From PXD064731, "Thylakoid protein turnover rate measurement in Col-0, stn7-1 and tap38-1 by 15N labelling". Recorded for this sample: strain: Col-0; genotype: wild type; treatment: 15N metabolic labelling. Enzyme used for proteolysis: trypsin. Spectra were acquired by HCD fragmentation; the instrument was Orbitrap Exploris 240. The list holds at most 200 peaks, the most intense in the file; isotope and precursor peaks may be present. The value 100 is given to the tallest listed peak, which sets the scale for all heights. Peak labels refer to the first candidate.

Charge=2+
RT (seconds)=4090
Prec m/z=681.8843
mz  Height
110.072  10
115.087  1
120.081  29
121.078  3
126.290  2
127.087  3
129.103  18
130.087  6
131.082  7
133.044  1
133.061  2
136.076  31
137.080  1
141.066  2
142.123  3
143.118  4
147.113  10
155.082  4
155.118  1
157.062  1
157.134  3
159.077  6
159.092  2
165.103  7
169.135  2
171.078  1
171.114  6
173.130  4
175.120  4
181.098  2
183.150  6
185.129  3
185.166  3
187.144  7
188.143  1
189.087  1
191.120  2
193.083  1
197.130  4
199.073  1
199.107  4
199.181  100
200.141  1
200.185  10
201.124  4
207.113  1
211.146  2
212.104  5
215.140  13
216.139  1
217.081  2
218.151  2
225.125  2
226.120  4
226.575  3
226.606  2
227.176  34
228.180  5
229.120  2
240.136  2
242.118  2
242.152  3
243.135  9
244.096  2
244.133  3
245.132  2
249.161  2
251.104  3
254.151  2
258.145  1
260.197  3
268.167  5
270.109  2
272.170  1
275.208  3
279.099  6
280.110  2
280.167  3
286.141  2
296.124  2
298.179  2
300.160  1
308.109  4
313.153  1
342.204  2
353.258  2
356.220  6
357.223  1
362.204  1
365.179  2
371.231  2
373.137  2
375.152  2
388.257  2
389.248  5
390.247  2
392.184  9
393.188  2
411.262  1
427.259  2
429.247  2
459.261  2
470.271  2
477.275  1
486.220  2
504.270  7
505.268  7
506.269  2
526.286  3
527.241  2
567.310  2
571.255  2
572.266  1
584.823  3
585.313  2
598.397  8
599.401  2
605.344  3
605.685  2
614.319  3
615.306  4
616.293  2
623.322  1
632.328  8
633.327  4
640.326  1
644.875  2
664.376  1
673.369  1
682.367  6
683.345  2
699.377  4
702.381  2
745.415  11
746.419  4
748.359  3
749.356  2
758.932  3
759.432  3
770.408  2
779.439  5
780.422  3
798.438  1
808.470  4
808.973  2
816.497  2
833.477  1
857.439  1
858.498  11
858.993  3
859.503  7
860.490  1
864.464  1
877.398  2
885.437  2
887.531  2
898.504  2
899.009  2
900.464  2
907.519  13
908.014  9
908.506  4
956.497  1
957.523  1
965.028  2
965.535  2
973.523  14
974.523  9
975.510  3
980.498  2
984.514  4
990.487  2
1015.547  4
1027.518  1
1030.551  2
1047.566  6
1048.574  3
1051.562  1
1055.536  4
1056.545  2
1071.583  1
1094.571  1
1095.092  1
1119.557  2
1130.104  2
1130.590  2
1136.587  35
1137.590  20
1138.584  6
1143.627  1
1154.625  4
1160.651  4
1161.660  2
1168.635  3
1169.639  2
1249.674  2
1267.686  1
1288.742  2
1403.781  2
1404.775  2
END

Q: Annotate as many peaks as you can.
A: 129.10 [y1-H2O+] | 130.09 [y1-NH3+] | 136.08 [imm(Y)] | 137.08 [imm(Y) iso1] | 147.11 [y1+] | 199.18 [a2+] | 200.19 [a2+ iso1] | 201.12 [int(DL-CO)] | 215.14 [int(EL-CO)] | 225.13 [int(EL-H2O)] | 227.18 [b2+] | 228.18 [b2+ iso1] | 229.12 [int(DL)] | 242.15 [int(LQ)] | 243.14 [int(EL)] | 244.10 [int(QD)] | 251.10 [int(YD-CO)] | 260.20 [y2+] | 279.10 [int(YD)] | 342.20 [int(DLL)] | 371.23 [y3-H2O+] | 373.14 [int(QDE)] | 392.18 [int(IYD)] | 393.19 [int(IYD) iso1] | 477.28 [a4+] | 486.22 [int(LQDE)] | 504.27 [y4+] | 505.27 [b4+] | 506.27 [b4+ iso1] | 614.32 [y5-H2O+] | 615.31 [y5-NH3+] | 632.33 [y5+] | 633.33 [y5+ iso1] | 673.37 [p-NH3++] | 745.42 [y6+] | 746.42 [y6+ iso1] | 858.50 [y7+] | 859.50 [y7+ iso1] | 973.52 [y8+] | 974.52 [y8+ iso1] | 1119.56 [y9-NH3+] | 1136.59 [y9+] | 1137.59 [y9+ iso1] | 1138.58 [y9+ iso2] | 1249.67 [y10+]

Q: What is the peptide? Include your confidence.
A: LIYDLLQDELK (secure, 99%)
Apparently also in the isolation window: LLELASATDPTVLDKLC[Carbamidomethyl]ASLNINKK/4 at m/z 682.64, with 275.21 [y2+] | 356.22 [b3+] | 816.50 [y7+] | 887.53 [y8+] | 1047.57 [y9+] | 1160.65 [y10+] | 1288.74 [y11+] | 1403.78 [y12+]